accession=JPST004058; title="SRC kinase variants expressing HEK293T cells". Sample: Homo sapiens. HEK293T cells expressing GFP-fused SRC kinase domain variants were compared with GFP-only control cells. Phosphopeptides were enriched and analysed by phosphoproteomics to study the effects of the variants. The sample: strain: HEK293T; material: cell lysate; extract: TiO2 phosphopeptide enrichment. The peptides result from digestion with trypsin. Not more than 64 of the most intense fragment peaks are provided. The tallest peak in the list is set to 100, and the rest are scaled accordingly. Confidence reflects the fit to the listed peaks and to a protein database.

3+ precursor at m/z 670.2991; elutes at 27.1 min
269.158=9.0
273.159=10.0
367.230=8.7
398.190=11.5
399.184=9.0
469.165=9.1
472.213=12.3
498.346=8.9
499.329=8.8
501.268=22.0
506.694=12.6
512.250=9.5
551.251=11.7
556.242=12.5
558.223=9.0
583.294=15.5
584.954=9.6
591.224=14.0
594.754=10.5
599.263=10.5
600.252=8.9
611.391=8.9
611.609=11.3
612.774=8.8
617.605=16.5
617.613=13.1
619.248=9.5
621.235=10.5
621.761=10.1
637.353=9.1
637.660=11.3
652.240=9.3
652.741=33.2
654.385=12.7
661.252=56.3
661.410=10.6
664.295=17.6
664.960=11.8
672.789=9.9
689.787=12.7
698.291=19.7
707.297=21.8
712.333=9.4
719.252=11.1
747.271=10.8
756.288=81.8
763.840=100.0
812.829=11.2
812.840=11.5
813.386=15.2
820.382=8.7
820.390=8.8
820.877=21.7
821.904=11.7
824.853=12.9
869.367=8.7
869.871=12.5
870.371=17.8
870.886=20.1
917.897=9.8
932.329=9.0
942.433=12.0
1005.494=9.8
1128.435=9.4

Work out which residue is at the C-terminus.
Residue: lysine (K).

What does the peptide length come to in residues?
The peptide is 18 residues long.

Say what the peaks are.
512.250 [y4]; 583.294 [y5 +A]; 712.333 [y6 +E]; 813.386 [y7 +T]; 942.433 [y8 +E]; 672.789 [y12 2+]; 756.288 [y13 2+ +S(ph)]; 812.829 [y14 2+ +I]; 869.367 [y15 2+ +L]; 617.613 [y16 3+ +I]; 398.190 [y7-H2O 2+]; 556.242 [y10-NH3 2+]; 707.297 [y13-H3PO4 2+]; 747.271 [y13-H2O 2+]; 763.840 [y14-H3PO4 2+]; 820.382 [y15-H3PO4 2+]; 367.230 [b4-H2O]; 654.385 [b7-H3PO4]; 664.295 [precursor-H2O 3+]; 869.871 [y15 2+ isotope]; 870.371 [y15 2+ 2nd isotope]

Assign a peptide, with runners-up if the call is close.
GTILIS(ph)SEEGETEANNHK
Confidence: 0.90
Competing matches: GTILISS(ph)EEGETEANNHK [0.10]
Localization is not certain.